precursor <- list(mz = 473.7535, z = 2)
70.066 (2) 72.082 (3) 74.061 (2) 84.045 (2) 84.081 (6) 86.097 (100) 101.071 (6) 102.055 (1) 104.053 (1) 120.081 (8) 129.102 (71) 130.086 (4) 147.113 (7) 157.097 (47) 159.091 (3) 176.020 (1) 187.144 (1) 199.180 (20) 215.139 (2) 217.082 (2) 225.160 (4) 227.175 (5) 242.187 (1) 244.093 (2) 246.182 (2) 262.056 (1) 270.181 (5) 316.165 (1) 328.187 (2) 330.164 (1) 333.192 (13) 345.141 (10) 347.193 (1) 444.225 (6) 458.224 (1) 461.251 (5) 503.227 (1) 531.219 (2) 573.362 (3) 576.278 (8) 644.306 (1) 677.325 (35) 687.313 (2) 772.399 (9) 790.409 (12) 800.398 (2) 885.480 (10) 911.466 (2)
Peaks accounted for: 147.113 = y1 +K; 333.192 = y2 +W; 461.251 = y3 +Q; 576.278 = y4 +D; 677.325 = y5 +T; 790.409 = y6 +L; 157.097 = b1 +(carb)-L; 270.181 = b2 +L; 800.398 = b6; 130.086 = y1-NH3; 316.165 = y2-NH3; 444.225 = y3-NH3; 330.164 = y5-H2O++; 772.399 = y6-H2O; 129.102 = a1; 242.187 = a2; 187.144 = internal LT-CO; 215.139 = internal LT; 217.082 = internal TD; 244.093 = internal DQ; 345.141 = internal TDQ; 458.224 = internal LTDQ; 531.219 = internal TDQW; 74.061 = imm. T; 84.045 = imm. Q-NH3; 84.081 = imm. K-NH3; 86.097 = imm. L/I; 101.071 = imm. Q; 159.091 = imm. W
Suggested sequence: (carb)-LLTDQWK [0.90]
Modifications: carbamylation on the N-terminus
Molecular formula: C43H67N11O13
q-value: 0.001
Observed mass: 945.492 Da
Order not fixed by the main ion series: none

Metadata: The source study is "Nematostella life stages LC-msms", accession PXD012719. The sample material stems from Nematostella vectensis. Digestion was done with trypsin. Note that the instrument was Q Exactive. Note that fragments of known charge are reported as if singly charged.